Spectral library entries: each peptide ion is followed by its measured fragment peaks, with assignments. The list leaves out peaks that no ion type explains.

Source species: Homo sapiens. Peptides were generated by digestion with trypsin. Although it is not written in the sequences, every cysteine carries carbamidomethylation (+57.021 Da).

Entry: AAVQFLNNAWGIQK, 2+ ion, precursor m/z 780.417
445.274 58 y4 / 517.273 37 b5 / 630.354 29 b6 / 631.354 49 y5 / 702.386 39 y6
816.442 32 y7 / 930.469 100 y8 / 1043.570 49 y9 / 1190.632 60 y10 / 1318.692 35 y11
Confidence: 99%

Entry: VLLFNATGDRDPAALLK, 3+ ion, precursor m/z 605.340
213.157 7 b2 / 260.194 17 y2 / 326.240 6 b3 / 528.293 6 y10^2 / 612.406 24 y6
658.389 13 b6 / 671.359 11 y13^2 / 744.898 60 y14^2 / 857.980 23 y16^2 / 1227.662 11 y12
1341.710 17 y13 / 1601.857 100 y15
Confidence: 99%

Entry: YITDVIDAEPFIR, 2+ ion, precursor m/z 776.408
249.157 54 a2 / 532.320 40 y4 / 592.297 73 b5 / 661.370 36 y5 / 732.405 49 y6
820.408 38 b7 / 847.434 100 y7 / 960.503 28 y8 / 1275.658 87 y11
Confidence: 99%